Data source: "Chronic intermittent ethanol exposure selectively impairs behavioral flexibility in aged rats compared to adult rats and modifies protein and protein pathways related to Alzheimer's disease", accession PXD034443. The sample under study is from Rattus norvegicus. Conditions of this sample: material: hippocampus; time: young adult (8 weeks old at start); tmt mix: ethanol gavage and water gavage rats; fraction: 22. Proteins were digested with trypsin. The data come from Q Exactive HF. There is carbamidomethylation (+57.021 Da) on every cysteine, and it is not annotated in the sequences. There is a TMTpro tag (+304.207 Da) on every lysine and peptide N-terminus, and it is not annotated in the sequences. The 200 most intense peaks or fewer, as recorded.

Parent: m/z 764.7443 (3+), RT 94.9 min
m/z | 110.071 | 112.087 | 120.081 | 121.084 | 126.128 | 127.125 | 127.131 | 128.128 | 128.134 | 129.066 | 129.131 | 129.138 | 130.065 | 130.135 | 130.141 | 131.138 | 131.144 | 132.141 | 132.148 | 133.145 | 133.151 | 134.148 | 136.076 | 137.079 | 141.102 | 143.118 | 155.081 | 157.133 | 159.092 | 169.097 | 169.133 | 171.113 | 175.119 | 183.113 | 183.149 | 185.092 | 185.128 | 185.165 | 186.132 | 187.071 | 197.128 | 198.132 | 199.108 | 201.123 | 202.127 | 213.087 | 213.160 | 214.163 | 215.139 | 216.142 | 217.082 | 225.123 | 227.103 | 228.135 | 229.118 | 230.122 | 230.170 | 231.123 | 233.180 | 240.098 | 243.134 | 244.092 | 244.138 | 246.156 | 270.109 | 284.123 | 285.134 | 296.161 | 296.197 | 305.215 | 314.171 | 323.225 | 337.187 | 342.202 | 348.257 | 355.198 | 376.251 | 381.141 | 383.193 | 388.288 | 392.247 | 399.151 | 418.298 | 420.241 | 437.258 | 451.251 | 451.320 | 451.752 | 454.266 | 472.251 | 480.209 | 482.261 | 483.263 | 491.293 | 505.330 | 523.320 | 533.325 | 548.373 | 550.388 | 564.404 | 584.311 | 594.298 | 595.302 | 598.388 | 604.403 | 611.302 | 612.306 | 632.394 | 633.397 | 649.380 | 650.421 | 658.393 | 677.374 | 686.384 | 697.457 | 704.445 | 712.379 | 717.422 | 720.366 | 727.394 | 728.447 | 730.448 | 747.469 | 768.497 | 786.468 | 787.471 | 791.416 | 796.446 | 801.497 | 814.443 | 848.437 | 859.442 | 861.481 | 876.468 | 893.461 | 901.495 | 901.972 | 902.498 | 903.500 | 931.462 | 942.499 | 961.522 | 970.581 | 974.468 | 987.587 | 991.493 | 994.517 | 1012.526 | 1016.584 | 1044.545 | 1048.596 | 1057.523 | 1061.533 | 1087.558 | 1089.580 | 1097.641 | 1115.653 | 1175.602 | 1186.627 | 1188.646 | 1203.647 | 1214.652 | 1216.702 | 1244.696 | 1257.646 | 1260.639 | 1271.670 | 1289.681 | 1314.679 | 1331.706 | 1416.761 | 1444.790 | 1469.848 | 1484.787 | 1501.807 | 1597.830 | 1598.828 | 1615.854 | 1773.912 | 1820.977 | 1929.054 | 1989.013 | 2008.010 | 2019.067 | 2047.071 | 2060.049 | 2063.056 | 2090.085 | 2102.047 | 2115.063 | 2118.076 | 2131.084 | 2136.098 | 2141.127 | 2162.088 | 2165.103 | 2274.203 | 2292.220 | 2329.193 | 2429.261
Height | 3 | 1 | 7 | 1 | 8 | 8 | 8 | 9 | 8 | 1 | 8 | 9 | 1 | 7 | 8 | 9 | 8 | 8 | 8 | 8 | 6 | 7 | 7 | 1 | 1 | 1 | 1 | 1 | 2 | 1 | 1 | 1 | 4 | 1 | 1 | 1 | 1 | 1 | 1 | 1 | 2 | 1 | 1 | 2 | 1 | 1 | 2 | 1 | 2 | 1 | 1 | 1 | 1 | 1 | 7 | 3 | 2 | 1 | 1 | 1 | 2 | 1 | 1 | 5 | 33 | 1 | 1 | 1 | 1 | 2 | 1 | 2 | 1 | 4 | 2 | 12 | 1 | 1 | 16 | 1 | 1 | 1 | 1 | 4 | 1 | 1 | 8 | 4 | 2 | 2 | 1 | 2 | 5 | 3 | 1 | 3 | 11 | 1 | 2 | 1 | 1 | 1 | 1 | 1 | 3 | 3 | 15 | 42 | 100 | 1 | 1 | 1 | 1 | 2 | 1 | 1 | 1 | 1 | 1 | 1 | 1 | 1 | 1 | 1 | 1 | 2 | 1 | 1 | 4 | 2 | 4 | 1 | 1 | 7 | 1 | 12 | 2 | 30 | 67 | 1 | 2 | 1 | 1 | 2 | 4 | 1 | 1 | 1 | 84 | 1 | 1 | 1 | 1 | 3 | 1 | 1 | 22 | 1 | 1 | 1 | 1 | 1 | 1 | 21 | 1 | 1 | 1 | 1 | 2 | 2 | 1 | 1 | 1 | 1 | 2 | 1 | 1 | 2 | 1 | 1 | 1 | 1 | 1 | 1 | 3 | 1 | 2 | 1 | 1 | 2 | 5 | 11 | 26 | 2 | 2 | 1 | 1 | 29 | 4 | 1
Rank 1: WWNGIGAVLDFTRPEAR [90%]
Monoisotopic mass: 2291.2136 Da
Mass error: -1.1 ppm
Intensity explained: 25%
Source protein: Myogenesis-regulating glycosidase (Myorg, A6IIV2)
Protein positions: 424-440
Organism: Rattus norvegicus
Residues whose order the peaks leave open: G6-A7, F11-R13, P14-E15
Interpreted peaks:
| m/z | ion |
|---|---|
| 112.087 | immonium R-NH3 |
| 120.081 | immonium F |
| 121.084 | immonium F iso1 |
| 126.128 | reporter ion |
| 127.125 | reporter ion |
| 127.131 | reporter ion |
| 128.128 | reporter ion |
| 128.134 | reporter ion |
| 129.131 | reporter ion |
| 129.138 | reporter ion |
| 130.135 | reporter ion |
| 130.141 | reporter ion |
| 131.138 | reporter ion |
| 131.144 | reporter ion |
| 132.141 | reporter ion |
| 132.148 | reporter ion |
| 133.145 | reporter ion |
| 133.151 | reporter ion |
| 134.148 | reporter ion |
| 159.092 | immonium W |
| 175.119 | y1 |
| 246.156 | y2 |
| 305.215 | tag ion |
| 472.251 | y4 |
| 491.293 | b1 |
| 649.380 | a2 |
| 677.374 | b2 |
| 712.379 | y6-NH3 |
| 791.416 | b3 |
| 848.437 | b4 |
| 859.442 | y7-NH3 |
| 876.468 | y7 |
| 961.522 | b5 |
| 974.468 | y8-NH3 |
| 991.493 | y8 |
| 1087.558 | y9-NH3 |
| 1089.580 | b7 |
| 1186.627 | y10-NH3 |
| 1188.646 | b8 |
| 1203.647 | y10 |
| 1314.679 | y12-NH3 |
| 1331.706 | y12 |
| 1416.761 | b10 |
| 1444.790 | y13 |
| 1484.787 | y14-NH3 |
| 1501.807 | y14 |
| 1597.830 | y15-H2O |
| 1598.828 | y15-NH3 |
| 1615.854 | y15 |
| 1820.977 | b13 |
| 2019.067 | a15 |
| 2047.071 | b15 |
| 2292.220 | p |